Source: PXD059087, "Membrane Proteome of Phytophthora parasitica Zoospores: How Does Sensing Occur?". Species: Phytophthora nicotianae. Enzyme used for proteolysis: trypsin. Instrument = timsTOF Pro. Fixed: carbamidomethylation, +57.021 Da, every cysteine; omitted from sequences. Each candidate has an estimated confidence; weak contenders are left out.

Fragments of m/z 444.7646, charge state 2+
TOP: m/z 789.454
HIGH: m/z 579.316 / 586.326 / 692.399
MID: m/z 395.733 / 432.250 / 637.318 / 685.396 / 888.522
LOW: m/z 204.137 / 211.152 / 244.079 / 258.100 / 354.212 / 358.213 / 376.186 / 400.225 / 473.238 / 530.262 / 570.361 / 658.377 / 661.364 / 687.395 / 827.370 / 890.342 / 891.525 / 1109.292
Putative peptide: VPLFIDGK 99%
Modifications: none | Theoretical neutral mass: 887.5117 Da | Precursor error: +3.4 ppm | Neutral mass: 887.515 Da | Residues the ladder does not order: G7-K8
Matched peaks: y2 (204.14) | y4 (432.25) | y5 (579.32) | y6 (692.40) | y7 (789.45) | b5 (570.36) | b6 (685.40) | parent (888.52) | int PLF (358.21) | int FID (376.19) | int PLFID (586.33)